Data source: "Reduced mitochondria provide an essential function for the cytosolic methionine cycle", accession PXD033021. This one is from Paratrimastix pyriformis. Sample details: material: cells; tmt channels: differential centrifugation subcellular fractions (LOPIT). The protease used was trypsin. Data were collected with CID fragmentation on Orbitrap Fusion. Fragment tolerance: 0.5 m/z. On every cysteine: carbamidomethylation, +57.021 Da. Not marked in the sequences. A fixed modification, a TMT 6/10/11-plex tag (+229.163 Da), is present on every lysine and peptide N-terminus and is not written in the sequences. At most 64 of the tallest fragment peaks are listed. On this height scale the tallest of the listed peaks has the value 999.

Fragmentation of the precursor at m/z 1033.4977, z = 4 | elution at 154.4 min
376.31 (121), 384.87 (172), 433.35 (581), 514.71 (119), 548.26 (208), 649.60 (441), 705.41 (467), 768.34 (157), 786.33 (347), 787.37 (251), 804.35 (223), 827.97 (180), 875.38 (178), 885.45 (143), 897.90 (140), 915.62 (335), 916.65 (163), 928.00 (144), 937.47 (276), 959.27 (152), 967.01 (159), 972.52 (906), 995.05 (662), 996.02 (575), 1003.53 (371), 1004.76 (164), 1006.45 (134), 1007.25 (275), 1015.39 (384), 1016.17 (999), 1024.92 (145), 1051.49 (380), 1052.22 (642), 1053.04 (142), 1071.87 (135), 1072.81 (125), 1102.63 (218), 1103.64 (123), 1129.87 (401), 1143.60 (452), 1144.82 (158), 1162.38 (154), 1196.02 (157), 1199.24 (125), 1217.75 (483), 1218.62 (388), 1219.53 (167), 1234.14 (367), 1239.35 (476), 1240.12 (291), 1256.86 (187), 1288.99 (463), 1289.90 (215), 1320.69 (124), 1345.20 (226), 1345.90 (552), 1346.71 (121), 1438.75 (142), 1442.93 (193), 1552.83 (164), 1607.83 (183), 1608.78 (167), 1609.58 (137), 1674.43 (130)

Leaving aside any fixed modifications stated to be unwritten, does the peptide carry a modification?
No, nothing to report.

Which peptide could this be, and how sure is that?
DMNDVAQVDAGFDEHDIPYDVLWLDIEHTDGK (confidence 99%)

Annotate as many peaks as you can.
y1+: 376.31
y2+: 433.35
y3+: 548.26
y4+: 649.60
b4+: 705.41
y5+: 786.33
b5+: 804.35
y12++: 827.97
b6+: 875.38
y6+: 915.62
y6+ isotope: 916.65
b15++: 937.47
y23+++: 972.52
b16++: 995.05
b7+: 1003.53
b17++: 1051.49
b8+: 1102.63
b8+ isotope: 1103.64
y17++: 1129.87
y8+: 1143.60
b9+: 1217.75
b9+ isotope: 1218.62
b20++: 1239.35
y9+: 1256.86
b21++: 1288.99
b22++: 1345.20
y10+: 1442.93
b13+: 1607.83

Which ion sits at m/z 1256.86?
Assignment for m/z 1256.86: y9+, i.e. the last 9 residues (LDIEHTDGK), charge 1+.